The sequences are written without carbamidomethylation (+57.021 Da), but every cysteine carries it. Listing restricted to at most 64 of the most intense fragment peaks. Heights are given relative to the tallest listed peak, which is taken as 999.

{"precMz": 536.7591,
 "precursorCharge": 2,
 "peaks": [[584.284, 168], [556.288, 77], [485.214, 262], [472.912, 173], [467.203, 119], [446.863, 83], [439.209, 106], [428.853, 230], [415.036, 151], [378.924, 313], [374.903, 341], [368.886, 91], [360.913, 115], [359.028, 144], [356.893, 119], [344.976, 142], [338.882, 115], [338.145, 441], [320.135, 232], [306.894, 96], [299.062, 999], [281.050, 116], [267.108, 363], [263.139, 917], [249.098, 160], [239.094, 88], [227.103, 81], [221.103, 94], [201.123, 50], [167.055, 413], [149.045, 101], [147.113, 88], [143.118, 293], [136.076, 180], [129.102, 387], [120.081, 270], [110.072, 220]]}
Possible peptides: {"EHAFVPEPF": "99%"}
PTMs: none | Monoisotopic mass: 1071.5025 Da | Matched intensity: 39% | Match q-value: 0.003 | Source protein: Aspartic peptidase, retroviral-like 1 (Asprv1, A0ABK0L4Q6) | Protein's organism: Rattus norvegicus | Termini: one end was not made by the enzyme | Order not fixed by the main ion series: E1-H2, P6-E7, P8-F9
Annotated peaks:
m/z 263.139: y2
m/z 267.108: b2
m/z 338.145: b3
m/z 485.214: b4
m/z 584.284: b5
m/z 249.098: b2-H2O
m/z 320.135: b3-H2O
m/z 467.203: b4-H2O
m/z 556.288: a5
m/z 110.072: immonium H
m/z 120.081: immonium F

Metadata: Organism of origin: Rattus norvegicus. The sample: method: nanoLC-MS/MS, data-dependent acquisition, label-free. Proteins were digested with trypsin.